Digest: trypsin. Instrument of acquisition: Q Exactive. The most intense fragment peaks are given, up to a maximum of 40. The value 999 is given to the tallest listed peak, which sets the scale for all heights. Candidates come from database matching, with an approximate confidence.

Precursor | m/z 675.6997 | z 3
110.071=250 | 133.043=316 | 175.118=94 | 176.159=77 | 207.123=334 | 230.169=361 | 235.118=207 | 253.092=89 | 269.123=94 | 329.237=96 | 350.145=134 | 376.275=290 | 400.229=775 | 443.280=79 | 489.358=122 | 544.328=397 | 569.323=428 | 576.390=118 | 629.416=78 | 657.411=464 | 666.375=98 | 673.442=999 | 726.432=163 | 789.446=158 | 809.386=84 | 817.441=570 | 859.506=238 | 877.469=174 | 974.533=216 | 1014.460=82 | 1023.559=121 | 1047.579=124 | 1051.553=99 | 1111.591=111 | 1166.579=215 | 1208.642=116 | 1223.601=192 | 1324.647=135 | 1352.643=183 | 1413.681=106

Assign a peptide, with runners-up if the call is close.
1. [+229.1629]-VNTIC[+57.0215]PHDGEPSLK[+229.1629] (confidence 0.99)

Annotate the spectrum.
y4 = 673.442, b5 = 817.441, b4 = 657.411, b3 = 544.328, intact tag = 230.169, int(PH-28) = 207.123, imm(C(cam)) = 133.043, y1 = 376.275, imm(H) = 110.071, y6 = 859.506, y7 = 974.533, b8 = 1166.579, int(PH) = 235.118, b9 = 1223.601, b10 = 1352.643, a5 = 789.446, a10 = 1324.647, int(PHD) = 350.145, y2 = 489.358, a7 = 1023.559, y3 = 576.390, y9 = 1208.642, y8 = 1111.591, b7 = 1051.553, b1 = 329.237, int(HD) = 253.092, b2 = 443.280, a4 = 629.416

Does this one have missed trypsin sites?
The peptide contains none.

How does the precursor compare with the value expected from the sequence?
That is an error of +0.3 ppm, since the calculated m/z is 675.6995.

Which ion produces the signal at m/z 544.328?
Peak at m/z 544.328, assigned b3: the first 3 residues (VNT), charge 1+.

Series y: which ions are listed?
y1, y2, y3, y4, y6, y7, y8 and y9.